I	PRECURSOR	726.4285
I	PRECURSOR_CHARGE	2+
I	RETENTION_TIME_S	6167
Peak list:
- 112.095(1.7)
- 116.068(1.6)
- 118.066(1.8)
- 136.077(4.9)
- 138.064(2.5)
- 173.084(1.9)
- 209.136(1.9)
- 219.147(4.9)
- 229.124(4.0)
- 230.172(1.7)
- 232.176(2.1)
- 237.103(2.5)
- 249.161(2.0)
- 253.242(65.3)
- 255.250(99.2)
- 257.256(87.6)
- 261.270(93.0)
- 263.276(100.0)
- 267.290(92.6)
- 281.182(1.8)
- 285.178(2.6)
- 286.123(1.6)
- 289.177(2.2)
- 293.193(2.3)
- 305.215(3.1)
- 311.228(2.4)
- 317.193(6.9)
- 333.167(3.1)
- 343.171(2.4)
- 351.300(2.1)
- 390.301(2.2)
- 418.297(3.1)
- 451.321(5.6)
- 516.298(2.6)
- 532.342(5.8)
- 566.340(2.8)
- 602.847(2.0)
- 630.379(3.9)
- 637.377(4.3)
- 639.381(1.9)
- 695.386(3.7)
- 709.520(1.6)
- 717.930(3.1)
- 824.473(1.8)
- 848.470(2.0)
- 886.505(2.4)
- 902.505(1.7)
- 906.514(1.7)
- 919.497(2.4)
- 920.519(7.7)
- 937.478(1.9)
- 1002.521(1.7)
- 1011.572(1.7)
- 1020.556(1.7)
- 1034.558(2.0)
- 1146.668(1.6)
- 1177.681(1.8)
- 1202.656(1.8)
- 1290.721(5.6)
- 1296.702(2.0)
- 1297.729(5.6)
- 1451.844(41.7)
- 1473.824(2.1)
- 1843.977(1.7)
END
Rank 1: (tmtpro)-LNPWADK(tmtpro)
ID confidence: good
Modifications: a TMTpro tag on the N-terminus and a TMTpro tag on K7; Chemical formula: C55[13C]14H108N12[15N]4O17; Calculated monoisotopic mass: 1450.8429 Da; Error: -0.3 ppm; Explained intensity: 11%; Bonds covered: 5 of 6; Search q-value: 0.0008; Measured neutral mass: 1450.842 Da
Fragment annotation:
- y(1), 451.321
- y(2), 566.340
- y(3), 637.377
- y(5), 920.519
- y(6), 1034.558
- b(1), 418.297
- b(2), 532.342
- b(5), 886.505
- y(5)-H2O, 902.505
- a(1), 390.301
- parent, 1451.844
- intact tag, 305.215

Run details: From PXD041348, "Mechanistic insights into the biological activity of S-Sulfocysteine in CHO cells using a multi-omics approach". The sample analysed here came from Cricetulus griseus. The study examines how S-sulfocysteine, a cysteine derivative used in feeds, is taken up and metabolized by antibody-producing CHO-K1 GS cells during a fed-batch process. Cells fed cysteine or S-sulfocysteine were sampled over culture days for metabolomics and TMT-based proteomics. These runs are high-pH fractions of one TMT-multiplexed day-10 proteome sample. Sample conditions: run type: fraction series; strain: CHO-K1 GS; material: cells; extract: tryptic peptides, high pH reversed-phase fraction; fraction: fraction 4. The protein sample was treated with trypsin for digestion. The experiment used timsTOF Pro as its mass spectrometer.